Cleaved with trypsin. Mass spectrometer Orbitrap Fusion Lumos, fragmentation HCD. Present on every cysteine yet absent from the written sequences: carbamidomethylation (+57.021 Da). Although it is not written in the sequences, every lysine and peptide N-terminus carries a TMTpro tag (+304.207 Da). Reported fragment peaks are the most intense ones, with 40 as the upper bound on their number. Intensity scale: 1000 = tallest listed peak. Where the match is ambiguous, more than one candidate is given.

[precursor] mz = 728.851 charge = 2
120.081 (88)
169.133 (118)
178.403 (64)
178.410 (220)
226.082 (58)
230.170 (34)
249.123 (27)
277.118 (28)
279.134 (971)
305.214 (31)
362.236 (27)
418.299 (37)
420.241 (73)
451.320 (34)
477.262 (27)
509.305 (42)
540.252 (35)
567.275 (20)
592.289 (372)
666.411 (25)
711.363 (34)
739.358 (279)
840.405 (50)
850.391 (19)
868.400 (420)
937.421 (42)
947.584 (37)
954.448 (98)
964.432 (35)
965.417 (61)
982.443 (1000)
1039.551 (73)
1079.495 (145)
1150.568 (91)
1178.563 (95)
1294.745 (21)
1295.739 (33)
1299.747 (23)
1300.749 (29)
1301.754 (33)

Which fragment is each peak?
y2+ +PY at 279.13, b1+ +D at 420.24, b2+ +G at 477.26, b3+ +D at 592.29, b4+ +F at 739.36, b5+ +E at 868.40, b6+ +N at 982.44, b7+ +P at 1079.50, b8+ +V at 1178.56, b5-H2O+ at 850.39, b6-H2O+ at 964.43, b6-NH3+ at 965.42, a4+ at 711.36, a5+ at 840.41, a6+ at 954.45, a8+ at 1150.57, FE-CO internal at 249.12, FE internal at 277.12, immonium F at 120.08, tag ion at 305.21

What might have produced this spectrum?
DGDFENPVPY - high, 99%

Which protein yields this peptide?
Endoplasmic reticulum resident protein 29 (ERP29, P30040), residues 123 to 132.

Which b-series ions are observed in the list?
b1, b2, b3, b4, b5, b6, b7 and b8.

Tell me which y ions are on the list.
y2.